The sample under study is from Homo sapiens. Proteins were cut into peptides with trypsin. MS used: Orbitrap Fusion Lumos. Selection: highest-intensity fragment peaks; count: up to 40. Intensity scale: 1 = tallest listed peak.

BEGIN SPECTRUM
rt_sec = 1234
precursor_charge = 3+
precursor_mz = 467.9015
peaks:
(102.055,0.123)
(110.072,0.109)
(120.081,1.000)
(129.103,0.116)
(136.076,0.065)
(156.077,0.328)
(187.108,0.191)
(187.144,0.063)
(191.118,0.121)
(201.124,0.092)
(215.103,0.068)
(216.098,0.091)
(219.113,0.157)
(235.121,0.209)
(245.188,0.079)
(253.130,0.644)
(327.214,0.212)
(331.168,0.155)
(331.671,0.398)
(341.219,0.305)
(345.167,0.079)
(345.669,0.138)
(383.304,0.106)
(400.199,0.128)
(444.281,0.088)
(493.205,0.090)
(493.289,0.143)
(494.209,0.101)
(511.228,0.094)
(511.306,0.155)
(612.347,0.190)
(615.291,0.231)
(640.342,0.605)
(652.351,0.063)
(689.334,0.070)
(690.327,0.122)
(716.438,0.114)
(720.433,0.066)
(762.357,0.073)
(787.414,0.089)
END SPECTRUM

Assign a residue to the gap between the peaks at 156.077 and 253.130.
The spacing comes out at 97.053. That corresponds to proline (P), residue mass 97.053.

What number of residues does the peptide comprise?
12 amino acid residues.

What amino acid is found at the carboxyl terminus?
H, that is, histidine.

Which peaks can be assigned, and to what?
m/z 156.08: y_1 +H
m/z 253.13: y_2 +P
m/z 400.20: y_3 +F
m/z 615.29: y_5 +SQ
m/z 762.36: y_6 +F
m/z 327.21: b_3 +GRL
m/z 640.34: b_6 +PSE
m/z 787.41: b_7 +F
m/z 235.12: y_2-18
m/z 511.23: y_4-17
m/z 493.29: b_5-18
m/z 612.35: a_6
m/z 216.10: internal-SQ
m/z 102.06: imm E
m/z 110.07: imm H
m/z 120.08: imm F

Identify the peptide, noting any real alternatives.
GRLPSEFSQFPH - 0.99

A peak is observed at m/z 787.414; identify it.
The ion at m/z 787.414 is b_7, corresponding to the first 7 residues (GRLPSEF), charge 1+.

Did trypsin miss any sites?
missed=1; after R2.

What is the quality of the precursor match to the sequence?
Referenced to the computed m/z of 467.9018, the error is -0.7 ppm.

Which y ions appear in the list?
y1, y2, y3, y5 and y6.